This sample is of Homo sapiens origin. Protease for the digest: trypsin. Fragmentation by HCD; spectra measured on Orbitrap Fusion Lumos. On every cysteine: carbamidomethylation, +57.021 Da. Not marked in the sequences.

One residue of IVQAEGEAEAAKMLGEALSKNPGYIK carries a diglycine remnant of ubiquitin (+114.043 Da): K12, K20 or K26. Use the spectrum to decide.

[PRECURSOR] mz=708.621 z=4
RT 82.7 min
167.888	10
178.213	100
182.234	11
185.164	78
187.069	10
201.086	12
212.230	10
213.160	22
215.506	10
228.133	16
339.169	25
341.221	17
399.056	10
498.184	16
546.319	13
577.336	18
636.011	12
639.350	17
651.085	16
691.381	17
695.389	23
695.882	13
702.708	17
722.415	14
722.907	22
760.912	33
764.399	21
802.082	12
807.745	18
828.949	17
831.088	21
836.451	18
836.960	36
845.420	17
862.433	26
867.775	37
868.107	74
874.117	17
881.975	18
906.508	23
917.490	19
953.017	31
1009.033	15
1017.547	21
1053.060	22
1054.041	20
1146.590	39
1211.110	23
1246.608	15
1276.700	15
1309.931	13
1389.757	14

Modification site K12, peptide IVQAEGEAEAAK(gg)MLGEALSKNPGYIK. Modification at K12 explains y13 2+ at 695.389, y14 2+ at 760.912 and y8 at 906.508; modification at K20 does not. A modification at K12 accounts for y13 2+ at 695.389, y14 2+ at 760.912 and y8 at 906.508, whereas one at K26 does not.

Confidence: 99%
Peaks accounted for:
y5: 577.34
y6 +N: 691.38
y8 +SK: 906.51
y12: 1276.70
y13 +L: 1389.76
y13 2+: 695.39
y14 2+ +M: 760.91
y15 2+ +K(gg): 881.98
y16 2+ +A: 917.49
y17 2+ +A: 953.02
y18 2+ +E: 1017.55
y19 2+ +A: 1053.06
y21 3+ +GE: 764.40
y23 3+ +AE: 831.09
b2 +IV: 213.16
b3 +Q: 341.22
y18-NH3 2+: 1009.03
b16-H2O 2+: 862.43
a2: 185.16